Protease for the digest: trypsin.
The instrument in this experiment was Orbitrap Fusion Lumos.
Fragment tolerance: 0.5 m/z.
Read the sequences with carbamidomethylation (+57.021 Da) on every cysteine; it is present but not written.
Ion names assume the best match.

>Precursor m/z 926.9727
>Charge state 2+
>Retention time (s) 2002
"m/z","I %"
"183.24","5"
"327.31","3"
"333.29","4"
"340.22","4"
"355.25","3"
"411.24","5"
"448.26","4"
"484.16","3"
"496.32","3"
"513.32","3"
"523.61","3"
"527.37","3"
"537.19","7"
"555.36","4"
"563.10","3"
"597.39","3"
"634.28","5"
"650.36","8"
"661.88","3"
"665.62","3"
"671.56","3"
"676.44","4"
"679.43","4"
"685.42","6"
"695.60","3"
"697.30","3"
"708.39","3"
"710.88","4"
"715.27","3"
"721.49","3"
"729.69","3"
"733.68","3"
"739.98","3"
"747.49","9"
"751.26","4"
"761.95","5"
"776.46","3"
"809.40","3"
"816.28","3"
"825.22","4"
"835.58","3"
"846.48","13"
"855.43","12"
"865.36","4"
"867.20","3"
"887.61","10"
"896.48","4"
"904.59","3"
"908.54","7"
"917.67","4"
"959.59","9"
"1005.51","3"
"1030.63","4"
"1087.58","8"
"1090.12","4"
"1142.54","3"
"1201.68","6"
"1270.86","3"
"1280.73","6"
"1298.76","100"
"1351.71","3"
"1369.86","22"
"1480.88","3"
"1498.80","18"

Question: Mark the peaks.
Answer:
333.29 → y3
448.26 → y4
747.49 → y7
846.48 → y8
959.59 → y9
1030.63 → y10
1087.58 → y11
1298.76 → y13
1369.86 → y14
685.42 → y14^2+
1498.80 → y15
855.43 → y17^2+
355.25 → b4
484.16 → b5
555.36 → b6
1280.73 → y13-H2O
1351.71 → y14-H2O
1480.88 → y15-H2O
327.31 → a4
527.37 → a6

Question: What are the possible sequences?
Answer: GSPIEAPNGAIVLADDTGR 99%

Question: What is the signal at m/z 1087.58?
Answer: The m/z 1087.58 peak is y11, meaning the last 11 residues (GAIVLADDTGR), charge 1+.